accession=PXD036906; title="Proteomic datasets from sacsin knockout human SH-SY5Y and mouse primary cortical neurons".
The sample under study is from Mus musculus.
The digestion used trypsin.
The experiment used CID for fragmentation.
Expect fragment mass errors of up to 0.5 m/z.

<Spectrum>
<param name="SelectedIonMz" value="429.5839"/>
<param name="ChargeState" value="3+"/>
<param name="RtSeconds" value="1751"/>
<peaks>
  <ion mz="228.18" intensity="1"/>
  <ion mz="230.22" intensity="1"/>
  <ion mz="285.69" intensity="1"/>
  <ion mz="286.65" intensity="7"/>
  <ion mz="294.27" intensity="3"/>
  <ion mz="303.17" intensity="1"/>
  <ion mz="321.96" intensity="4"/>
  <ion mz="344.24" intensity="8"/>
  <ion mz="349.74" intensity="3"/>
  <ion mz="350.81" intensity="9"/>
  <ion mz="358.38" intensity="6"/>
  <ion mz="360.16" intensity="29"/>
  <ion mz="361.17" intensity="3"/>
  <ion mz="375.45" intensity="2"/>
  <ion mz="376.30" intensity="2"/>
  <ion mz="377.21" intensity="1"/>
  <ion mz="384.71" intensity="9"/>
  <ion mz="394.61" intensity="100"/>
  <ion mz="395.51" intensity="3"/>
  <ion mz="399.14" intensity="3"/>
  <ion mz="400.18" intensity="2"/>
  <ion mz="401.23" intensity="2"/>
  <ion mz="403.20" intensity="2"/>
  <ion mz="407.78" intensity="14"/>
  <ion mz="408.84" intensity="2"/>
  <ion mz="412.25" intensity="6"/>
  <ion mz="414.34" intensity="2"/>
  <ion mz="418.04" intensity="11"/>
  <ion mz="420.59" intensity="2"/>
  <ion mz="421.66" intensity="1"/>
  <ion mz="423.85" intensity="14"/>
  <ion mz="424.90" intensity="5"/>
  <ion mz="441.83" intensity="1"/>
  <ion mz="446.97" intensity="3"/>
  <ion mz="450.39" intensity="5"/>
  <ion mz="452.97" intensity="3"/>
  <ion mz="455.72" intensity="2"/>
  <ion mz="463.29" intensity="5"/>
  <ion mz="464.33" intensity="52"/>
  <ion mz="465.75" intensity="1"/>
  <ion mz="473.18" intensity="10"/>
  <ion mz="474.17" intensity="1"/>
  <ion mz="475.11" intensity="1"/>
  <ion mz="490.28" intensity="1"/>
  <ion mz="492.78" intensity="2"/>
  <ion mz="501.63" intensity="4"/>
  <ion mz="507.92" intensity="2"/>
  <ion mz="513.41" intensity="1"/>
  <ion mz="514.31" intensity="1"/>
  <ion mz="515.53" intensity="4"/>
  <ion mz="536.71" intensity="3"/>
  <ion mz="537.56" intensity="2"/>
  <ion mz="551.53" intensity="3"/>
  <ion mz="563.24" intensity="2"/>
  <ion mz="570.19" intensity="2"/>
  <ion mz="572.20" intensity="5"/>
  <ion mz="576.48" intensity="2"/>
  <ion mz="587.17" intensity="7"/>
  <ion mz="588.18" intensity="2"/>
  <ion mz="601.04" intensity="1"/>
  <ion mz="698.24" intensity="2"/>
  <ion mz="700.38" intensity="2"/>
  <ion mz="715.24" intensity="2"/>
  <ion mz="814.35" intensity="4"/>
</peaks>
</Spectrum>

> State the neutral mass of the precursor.
The expression (m/z − 1.00728) × 3 evaluates to 1285.730 Da.

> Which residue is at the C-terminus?
Arginine (R).

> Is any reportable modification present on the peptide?
Yes. To be listed: a TMT 6/10/11-plex tag on the N-terminus.

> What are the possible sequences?
[TMT6plex]-SGVVQNIGQR, near certain, 99%

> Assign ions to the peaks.
294.27 [y5²⁺] | 350.81 [b5²⁺] | 360.16 [y3] | 361.17 [y3+i] | 407.78 [y7²⁺ or b6²⁺] | 423.85 [parent-H2O³⁺] | 464.33 [b7²⁺] | 473.18 [y4 or b3] | 492.78 [b8²⁺] | 572.20 [b4] | 587.17 [y5] | 588.18 [y5+i] | 700.38 [b5]

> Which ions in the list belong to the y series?
y3 and y5.

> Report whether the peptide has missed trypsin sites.
Missed sites: 0.

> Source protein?
Small ribosomal subunit protein uS5m (Mrps5, Q99N87), residues 153 to 162.

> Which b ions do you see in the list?
b4, b5, b7 and b8.